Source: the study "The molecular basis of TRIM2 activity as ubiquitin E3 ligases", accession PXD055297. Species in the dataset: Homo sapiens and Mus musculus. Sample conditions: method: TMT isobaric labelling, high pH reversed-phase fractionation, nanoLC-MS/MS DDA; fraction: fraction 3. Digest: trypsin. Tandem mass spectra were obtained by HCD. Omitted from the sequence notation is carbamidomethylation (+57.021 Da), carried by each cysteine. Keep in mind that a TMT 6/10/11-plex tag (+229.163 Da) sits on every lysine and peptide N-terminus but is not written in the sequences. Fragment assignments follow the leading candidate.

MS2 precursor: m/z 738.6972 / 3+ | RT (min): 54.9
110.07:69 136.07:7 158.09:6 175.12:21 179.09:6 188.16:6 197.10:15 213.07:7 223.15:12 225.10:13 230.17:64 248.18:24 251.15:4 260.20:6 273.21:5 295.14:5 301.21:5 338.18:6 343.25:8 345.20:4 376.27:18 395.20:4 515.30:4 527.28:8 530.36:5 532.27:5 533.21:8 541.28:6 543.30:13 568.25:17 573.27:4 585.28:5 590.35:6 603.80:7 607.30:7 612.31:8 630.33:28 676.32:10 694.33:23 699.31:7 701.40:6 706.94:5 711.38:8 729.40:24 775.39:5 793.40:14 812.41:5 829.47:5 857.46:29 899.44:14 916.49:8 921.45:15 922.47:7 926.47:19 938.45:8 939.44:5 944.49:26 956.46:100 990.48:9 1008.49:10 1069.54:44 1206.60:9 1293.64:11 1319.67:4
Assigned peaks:
175.12,y(1)
338.18,y(2)
395.20,y(3)
585.28,y(4)
699.31,y(5)
812.41,y(6)
899.44,y(7)
956.46,y(8)
1069.54,y(9)
1206.60,y(10)
603.80,y(10)++
1293.64,y(11)
607.30,b(3)
694.33,b(4)
793.40,b(5)
921.45,b(6)
1008.49,b(7)
573.27,b(8)++
158.09,y(1)-NH3
568.25,y(4)-NH3
938.45,y(8)-H2O
939.44,y(8)-NH3
543.30,b(3)-CH4SO
630.33,b(4)-CH4SO
676.32,b(4)-H2O
729.40,b(5)-CH4SO
775.39,b(5)-H2O
857.46,b(6)-CH4SO
944.49,b(7)-CH4SO
990.48,b(7)-H2O
197.10,internal-SH-CO
223.15,internal-HI-CO
225.10,internal-SH
251.15,internal-HI
110.07,imm. H
136.07,imm. Y
230.17,tag ion
Plausible peptides:
1. M(ox)TESVQSHIGSLNW(kyn)GYR | high, 90%
Modifications: oxidation on M1 and oxidation to kynurenine on W14
Mass error: -1.8 ppm
Intensity explained: 76%
Backbone bonds with an ion: 14 of 16
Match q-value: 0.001
Source protein: Thioredoxin reductase 1, cytoplasmic (Txnrd1, Q9JMH6)
Position in protein: 215-231
Observed mass: 2213.070 Da